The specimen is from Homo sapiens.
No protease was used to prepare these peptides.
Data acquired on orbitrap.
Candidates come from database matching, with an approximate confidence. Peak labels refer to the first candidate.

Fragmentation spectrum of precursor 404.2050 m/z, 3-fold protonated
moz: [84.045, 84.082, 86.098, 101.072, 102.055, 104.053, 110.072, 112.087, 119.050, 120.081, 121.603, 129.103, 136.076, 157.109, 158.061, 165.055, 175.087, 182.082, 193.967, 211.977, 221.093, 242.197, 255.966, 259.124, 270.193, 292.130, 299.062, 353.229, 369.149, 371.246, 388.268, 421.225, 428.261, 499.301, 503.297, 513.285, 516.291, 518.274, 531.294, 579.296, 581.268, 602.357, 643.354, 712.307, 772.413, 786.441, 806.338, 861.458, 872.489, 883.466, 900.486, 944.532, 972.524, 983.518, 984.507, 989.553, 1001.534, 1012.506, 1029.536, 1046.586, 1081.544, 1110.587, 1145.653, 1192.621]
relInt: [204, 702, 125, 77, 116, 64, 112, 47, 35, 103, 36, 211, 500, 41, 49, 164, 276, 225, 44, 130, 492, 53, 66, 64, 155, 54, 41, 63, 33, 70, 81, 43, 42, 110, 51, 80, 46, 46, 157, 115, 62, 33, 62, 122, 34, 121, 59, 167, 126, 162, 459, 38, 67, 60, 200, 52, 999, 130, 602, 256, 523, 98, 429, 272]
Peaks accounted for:
| m/z | ion |
|---|---|
| 182.082 | y(1) +Y |
| 581.268 | y(4) +RNE |
| 712.307 | y(5) +M |
| 270.193 | b(2) +RL |
| 371.246 | b(3) +T |
| 499.301 | b(4) +Q |
| 786.441 | b(6) +MR |
| 900.486 | b(7) +N |
| 1029.536 | b(8) +E |
| 353.229 | b(3)-H2O |
| 883.466 | b(7)-NH3 |
| 1012.506 | b(8)-NH3 |
| 242.197 | a(2) |
| 872.489 | a(7) |
| 1001.534 | a(8) |
| 84.045 | Imm-E-H2O |
| 86.098 | Imm-L/I |
| 101.072 | Imm-Q |
| 102.055 | Imm-E |
| 104.053 | Imm-M |
| 112.087 | Imm-R-NH3 |
| 136.076 | Imm-Y |
Likeliest peptide: RLTQMRNEY (prob. 99%)
PTMs: none
Error: +0.6 ppm
Share of listed intensity explained: 45%
Backbone bonds with an ion: 7 of 8
Protein: Ninein (NIN, Q8N4C6)
Organism: Homo sapiens
Observed mass: 1209.593 Da